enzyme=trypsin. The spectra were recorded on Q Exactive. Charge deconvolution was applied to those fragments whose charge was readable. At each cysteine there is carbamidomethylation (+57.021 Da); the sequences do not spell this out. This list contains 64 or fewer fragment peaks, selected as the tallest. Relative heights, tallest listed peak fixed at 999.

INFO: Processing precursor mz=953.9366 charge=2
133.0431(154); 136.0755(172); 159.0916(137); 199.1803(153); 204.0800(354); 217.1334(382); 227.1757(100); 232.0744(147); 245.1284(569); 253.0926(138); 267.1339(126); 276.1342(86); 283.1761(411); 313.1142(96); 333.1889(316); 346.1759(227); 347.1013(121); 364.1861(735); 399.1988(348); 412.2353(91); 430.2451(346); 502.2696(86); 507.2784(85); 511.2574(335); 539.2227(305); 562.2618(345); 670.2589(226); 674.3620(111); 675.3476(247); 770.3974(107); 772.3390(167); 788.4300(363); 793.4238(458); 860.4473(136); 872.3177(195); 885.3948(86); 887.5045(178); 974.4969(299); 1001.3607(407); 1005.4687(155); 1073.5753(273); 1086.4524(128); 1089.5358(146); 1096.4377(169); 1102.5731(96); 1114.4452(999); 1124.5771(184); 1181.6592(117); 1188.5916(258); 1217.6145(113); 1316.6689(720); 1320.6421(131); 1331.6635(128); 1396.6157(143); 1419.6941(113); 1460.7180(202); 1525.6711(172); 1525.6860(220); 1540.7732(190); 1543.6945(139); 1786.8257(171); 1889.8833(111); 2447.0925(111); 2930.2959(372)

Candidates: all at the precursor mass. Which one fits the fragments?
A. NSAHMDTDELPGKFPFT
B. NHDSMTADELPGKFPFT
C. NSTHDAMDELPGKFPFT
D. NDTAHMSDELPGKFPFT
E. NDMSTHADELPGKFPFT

NDTAHMSDELPGKFPFT, candidate D. Matches (b and y ions) = 10 for A, 10 for B, 10 for C, 12 for D and 10 for E.

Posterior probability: 0.99
Peak assignments: {"267.13": "y2", "283.18": "PGK internal", "313.11": "b3-H2O", "333.19": "GKF internal", "346.18": "y3-H2O", "364.19": "y3", "430.25": "PGKF internal", "511.26": "y4", "539.22": "b5", "670.26": "b6", "674.36": "PGKFPF internal", "772.34": "b14^2", "793.42": "y7", "872.32": "b8", "885.39": "b16-H2O^2", "1001.36": "b9", "1086.45": "a10", "1096.44": "b10-H2O", "1114.45": "b10", "1396.62": "b13", "1525.67": "b14-H2O", "1543.69": "b14"}